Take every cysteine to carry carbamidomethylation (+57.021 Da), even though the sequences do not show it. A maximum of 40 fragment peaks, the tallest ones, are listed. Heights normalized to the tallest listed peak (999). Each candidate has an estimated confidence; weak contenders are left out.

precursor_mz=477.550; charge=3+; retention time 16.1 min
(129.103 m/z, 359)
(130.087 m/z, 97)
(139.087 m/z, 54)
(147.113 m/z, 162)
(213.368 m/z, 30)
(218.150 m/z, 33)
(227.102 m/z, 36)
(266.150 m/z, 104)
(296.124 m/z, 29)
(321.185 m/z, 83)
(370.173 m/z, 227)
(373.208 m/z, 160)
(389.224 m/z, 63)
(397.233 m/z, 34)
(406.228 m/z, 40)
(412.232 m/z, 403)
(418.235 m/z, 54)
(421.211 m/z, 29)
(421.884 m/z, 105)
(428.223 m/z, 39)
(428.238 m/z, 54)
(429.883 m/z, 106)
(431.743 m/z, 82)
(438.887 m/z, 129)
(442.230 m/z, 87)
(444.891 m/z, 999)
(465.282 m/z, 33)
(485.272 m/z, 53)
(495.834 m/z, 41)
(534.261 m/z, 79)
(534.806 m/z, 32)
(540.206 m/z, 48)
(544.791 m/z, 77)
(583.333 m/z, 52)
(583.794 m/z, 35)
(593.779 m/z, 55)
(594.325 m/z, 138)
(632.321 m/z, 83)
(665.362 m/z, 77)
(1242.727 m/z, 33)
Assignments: 129.103 y1-H2O; 130.087 y1-NH3; 147.113 y1; 227.102 internal-PE; 266.150 b3-H3PO4; 321.185 y6-H3PO4++; 370.173 y6++; 373.208 y3; 397.233 b8-H3PO4++; 421.884 y11+++; 442.230 y4-H3PO4; 444.891 precursor-H3PO4+++; 465.282 b5-H3PO4; 485.272 y9-H3PO4++; 534.261 y9++; 534.806 y10-H3PO4++; 540.206 y4; 583.333 y11-H3PO4++; 583.794 y10++; 593.779 b11-H3PO4++; 594.325 b6-H3PO4; 632.321 y11++; 665.362 b7-H3PO4
Leading candidate: S(+79.97)PVKAEAKS(+79.97)PEK
Confidence: very strong, 99%
Formula: C55H97N15O25P2 | Intensity explained: 71% | Bonds covered: 7 of 11 | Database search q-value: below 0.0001 | Source protein: Neurofilament heavy polypeptide (NEFH, P12036) | Observed mass: 1429.628 Da | Stretches of unproven order: K4-E6, A7-K8, P10-E11

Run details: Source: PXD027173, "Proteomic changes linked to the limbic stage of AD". The sample was obtained from Homo sapiens. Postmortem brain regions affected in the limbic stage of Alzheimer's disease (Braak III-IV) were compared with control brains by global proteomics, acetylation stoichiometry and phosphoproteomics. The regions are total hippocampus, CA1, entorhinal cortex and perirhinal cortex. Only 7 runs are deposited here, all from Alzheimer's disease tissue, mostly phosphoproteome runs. Recorded for this sample: material: brain tissue, entorhinal cortex; clinical group: Alzheimer's disease (Braak stage III-IV); extract: Fe(III)-IMAC phosphopeptide enrichment. Protease: trypsin. Fragment spectra were generated by HCD and measured on Q Exactive HF.